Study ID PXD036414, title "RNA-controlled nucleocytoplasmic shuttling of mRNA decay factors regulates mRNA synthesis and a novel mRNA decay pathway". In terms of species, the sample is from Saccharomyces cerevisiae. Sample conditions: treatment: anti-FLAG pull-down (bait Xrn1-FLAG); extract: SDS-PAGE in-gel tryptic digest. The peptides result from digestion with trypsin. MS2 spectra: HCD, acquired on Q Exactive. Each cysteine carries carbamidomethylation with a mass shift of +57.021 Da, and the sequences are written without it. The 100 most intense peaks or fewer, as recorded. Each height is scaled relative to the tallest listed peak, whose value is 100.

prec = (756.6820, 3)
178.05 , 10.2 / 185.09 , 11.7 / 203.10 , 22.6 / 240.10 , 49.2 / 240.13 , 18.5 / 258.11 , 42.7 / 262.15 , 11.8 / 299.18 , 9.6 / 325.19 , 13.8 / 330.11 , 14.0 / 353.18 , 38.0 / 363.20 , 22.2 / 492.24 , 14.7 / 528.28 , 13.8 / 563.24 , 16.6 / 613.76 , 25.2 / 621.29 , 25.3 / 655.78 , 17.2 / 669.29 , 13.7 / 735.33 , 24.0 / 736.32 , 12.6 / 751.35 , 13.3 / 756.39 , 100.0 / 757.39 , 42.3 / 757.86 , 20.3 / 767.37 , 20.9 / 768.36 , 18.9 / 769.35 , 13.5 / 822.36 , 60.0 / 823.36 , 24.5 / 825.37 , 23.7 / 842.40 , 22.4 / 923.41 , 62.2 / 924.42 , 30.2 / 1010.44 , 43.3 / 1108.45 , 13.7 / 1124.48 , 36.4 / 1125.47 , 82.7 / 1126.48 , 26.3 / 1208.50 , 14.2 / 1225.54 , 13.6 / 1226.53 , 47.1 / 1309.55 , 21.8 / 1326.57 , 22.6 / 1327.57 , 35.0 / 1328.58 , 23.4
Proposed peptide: EQISNNVGVTTN(+0.98)STSNEETSR
Confidence in the match: medium, 70%
Also possible: EQISNNVGVTTNSTSNEETSR picked at isotope +1 - very low, 15%; EQISN(+0.98)NVGVTTNSTSNEETSR - very low, 5%; EQISNN(+0.98)VGVTTNSTSNEETSR - very low, 5%
Organism: Saccharomyces cerevisiae
Ion assignments (first sequence): 1125.47 -> y(10), 923.41 -> y(8), 822.36 -> y(7), 240.10 -> b(2)-18, 1226.53 -> y(11), 1010.44 -> y(9), 258.11 -> b(2), 353.18 -> b(3)-18, 1327.57 -> y(12), 924.42 -> y(8) iso1, 1126.48 -> y(10) iso1, 621.29 -> y(5), 613.76 -> y(11)^2, 823.36 -> y(7) iso1, 735.33 -> y(6), 825.37 -> b(8)-17, 1328.58 -> y(12) iso1, 203.10 -> internal TT, 842.40 -> b(8), 363.20 -> y(3), 1309.55 -> y(12)-18, 767.37 -> b(7)-18, 768.36 -> b(7)-17, 655.78 -> y(12)-17^2, 563.24 -> y(10)^2, 492.24 -> y(4), 1208.50 -> y(11)-18, 669.29 -> b(6)-17, 1108.45 -> y(10)-17, 262.15 -> y(2), 185.09 -> internal TT-18